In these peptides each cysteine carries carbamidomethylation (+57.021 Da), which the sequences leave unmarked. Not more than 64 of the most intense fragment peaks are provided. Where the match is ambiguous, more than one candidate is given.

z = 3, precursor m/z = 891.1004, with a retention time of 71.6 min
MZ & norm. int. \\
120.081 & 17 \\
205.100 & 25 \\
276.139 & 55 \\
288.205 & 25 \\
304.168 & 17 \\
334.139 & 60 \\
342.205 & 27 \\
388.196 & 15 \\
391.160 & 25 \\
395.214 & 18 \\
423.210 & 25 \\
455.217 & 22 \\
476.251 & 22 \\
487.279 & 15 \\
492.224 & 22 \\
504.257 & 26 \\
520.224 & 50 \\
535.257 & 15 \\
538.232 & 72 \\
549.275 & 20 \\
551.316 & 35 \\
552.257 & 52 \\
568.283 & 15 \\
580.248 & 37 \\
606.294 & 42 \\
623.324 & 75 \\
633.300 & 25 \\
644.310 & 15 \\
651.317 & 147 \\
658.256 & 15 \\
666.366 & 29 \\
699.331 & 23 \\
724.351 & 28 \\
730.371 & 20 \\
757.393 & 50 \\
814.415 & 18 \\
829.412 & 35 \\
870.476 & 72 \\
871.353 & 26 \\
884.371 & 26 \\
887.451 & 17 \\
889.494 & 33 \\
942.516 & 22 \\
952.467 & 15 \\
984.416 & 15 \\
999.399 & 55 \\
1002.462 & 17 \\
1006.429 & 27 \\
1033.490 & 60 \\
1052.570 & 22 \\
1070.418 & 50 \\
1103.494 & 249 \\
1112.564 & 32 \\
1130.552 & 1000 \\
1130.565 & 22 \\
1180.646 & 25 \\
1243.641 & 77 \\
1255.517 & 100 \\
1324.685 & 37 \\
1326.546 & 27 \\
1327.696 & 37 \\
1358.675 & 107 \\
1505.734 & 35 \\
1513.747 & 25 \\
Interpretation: VIEACALLPDLEMLPGGDMAEIGEK [0.90]
Formula: C115H191N27O39S3
Calculated monoisotopic mass: 2670.2955 Da
Bonds covered: 6 of 24
Order not fixed by the main ion series: V1-E3, A4-A6, P9-E12, M13-L14, P15-K25
Fragment annotation:
1103.494	y11
552.257	y11^2
342.205	b3
644.310	b6
757.393	b7
870.476	b8
1324.685	b12
Probably mixed in: GFAFDIPGFYDSGFLK/2 at m/z 890.93, with b2 205.100, b3 276.139, b4 423.210, b5 538.232, y5 551.316, b6 651.317, y7 829.412, b9 952.467, y9 1033.490, y10 1130.552, y11 1243.641, y12 1358.675, y13 1505.734

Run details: Cleaved with trypsin.